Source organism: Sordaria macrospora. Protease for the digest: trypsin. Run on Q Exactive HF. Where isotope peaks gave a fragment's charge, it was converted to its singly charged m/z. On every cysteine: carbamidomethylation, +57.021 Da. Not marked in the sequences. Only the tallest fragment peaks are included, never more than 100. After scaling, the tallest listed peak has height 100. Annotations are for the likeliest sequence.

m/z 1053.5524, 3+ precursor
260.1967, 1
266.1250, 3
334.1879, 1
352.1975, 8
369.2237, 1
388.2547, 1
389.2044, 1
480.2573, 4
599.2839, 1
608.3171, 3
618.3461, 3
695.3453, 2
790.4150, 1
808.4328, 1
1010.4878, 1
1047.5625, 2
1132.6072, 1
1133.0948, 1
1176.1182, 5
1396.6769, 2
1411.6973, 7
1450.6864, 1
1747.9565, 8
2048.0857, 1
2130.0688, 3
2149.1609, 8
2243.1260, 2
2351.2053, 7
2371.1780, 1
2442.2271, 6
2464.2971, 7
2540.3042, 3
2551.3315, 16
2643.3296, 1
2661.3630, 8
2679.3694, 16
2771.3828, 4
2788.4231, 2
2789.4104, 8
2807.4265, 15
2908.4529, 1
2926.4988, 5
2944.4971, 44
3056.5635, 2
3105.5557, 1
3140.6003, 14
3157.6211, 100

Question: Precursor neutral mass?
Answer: M = (m/z − 1.00728) × 3 = 3157.635 Da.

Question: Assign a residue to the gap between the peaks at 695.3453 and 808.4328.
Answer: For a gap of 113.0875, the match is leucine or isoleucine (L/I), with residue mass 113.0841.

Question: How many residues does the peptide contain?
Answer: A total of 29 residues.

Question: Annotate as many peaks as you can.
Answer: 260.1967 is y2; 266.1250 is int. HQ; 334.1879 is b3-H2O; 352.1975 is b3; 388.2547 is y3; 480.2573 is b4; 608.3171 is b5; 618.3461 is y5; 695.3453 is b6; 790.4150 is b7-H2O; 808.4328 is b7; 1010.4878 is b9; 1047.5625 is prec-H2O+++; 1132.6072 is y21++; 1176.1182 is y22++; 1411.6973 is b13; 1747.9565 is y16; 2048.0857 is y19; 2130.0688 is b20; 2149.1609 is y20; 2243.1260 is b21; 2351.2053 is y22; 2371.1780 is b22; 2442.2271 is b23; 2464.2971 is y23; 2551.3315 is y24; 2661.3630 is y25-H2O; 2679.3694 is y25; 2771.3828 is b26; 2789.4104 is y26-H2O; 2807.4265 is y26; 2926.4988 is y27-H2O; 2944.4971 is y27

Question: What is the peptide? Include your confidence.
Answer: TLHQQSLSDTSGRPPPGLEQLQAVTEQLK [confident, 99%]

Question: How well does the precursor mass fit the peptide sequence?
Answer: The theoretical m/z is 1053.5529, which gives an error of -0.4 ppm.

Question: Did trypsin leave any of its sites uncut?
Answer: No missed sites.